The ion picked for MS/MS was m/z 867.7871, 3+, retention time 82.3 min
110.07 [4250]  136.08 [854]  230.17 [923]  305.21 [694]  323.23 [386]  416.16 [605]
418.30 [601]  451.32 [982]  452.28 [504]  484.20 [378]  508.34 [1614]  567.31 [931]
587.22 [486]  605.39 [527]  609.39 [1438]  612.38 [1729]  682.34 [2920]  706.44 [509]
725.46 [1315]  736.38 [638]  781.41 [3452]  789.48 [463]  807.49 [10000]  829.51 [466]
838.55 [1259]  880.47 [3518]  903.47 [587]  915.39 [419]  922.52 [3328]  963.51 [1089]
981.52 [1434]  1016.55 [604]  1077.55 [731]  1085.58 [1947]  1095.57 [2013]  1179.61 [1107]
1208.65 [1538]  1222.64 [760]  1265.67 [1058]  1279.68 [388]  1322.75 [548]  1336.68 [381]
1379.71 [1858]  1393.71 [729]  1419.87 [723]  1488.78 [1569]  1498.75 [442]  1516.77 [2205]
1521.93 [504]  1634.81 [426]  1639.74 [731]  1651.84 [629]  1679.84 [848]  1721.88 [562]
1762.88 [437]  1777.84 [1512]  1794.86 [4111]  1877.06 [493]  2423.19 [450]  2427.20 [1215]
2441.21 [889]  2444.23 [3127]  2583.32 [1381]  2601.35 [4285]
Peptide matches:
  [TMTpro]-FDDVVTNLGNHYDPTTGK[TMTpro] | 0.99
Calculated mass: 2600.3368 Da; Neutral mass: 2600.339 Da
Fragment assignments: [(807.49, "y5"), (2601.35, "precursor"), (110.07, "H immonium"), (1794.86, "b13"), (880.47, "b5"), (781.41, "b4"), (922.52, "y6"), (682.34, "b3"), (1516.77, "b11"), (1095.57, "b7"), (1085.58, "y7"), (1379.71, "b10"), (508.34, "y2"), (1488.78, "y11-H2O"), (1208.65, "b8"), (1777.84, "b13-NH3"), (609.39, "y3"), (981.52, "b6"), (963.51, "b6-H2O"), (1265.67, "b9"), (451.32, "y1"), (567.31, "b2"), (136.08, "Y immonium"), (1679.84, "b12"), (1222.64, "y8"), (1077.55, "b7-H2O"), (1393.71, "y10"), (305.21, "tag ion"), (1651.84, "a12"), (416.16, "HYD internal"), (1721.88, "y13"), (452.28, "b1"), (789.48, "y5-H2O"), (1498.75, "b11-H2O"), (1336.68, "y9")]

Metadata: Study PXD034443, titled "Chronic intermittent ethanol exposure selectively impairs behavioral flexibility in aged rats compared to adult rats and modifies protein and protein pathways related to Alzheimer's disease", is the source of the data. In terms of species, the sample is from Rattus norvegicus. Proteolysis: trypsin. Measurements were performed with Q Exactive HF as the instrument.